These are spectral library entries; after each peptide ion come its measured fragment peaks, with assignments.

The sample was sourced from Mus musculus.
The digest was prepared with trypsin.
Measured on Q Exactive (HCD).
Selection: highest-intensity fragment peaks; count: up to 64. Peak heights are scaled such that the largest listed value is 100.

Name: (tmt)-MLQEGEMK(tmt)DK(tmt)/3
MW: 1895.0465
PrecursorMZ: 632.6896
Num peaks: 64
101.071 4 imm(Q)
102.055 4 imm(E)
110.071 21
120.081 7
136.075 7
155.126 4
156.123 4
159.091 3
159.133 3
173.149 9
175.119 10
175.156 5
176.159 7
186.153 5
188.159 8
221.128 3
230.170 100 tag ion
248.180 33
249.123 4
323.234 6
323.735 8
333.215 10 a1+
358.227 4
361.210 23 b1+
376.275 45 y1+
446.300 3 a2+
474.295 11 b2+
486.287 3
489.359 4
490.303 8 y4++
491.299 5 y2+
530.348 4
546.272 3
551.337 3
583.335 11 y6++
592.909 7
600.374 3
601.422 39
602.352 9 b3+
615.292 5
623.891 10
647.857 4 y7++
651.315 4
671.411 4
703.378 4 b8++
711.886 7 y8++
731.394 7 b4+
760.894 10 b9++
768.426 10 y9++
769.900 5
833.947 10
860.956 4
861.455 5
869.466 16
869.966 31
917.458 5 b6+
1034.333 3
1106.678 4
1365.662 3
1579.808 4
1581.800 7
1585.821 7
1587.810 5
1837.862 3
Match confidence: 99%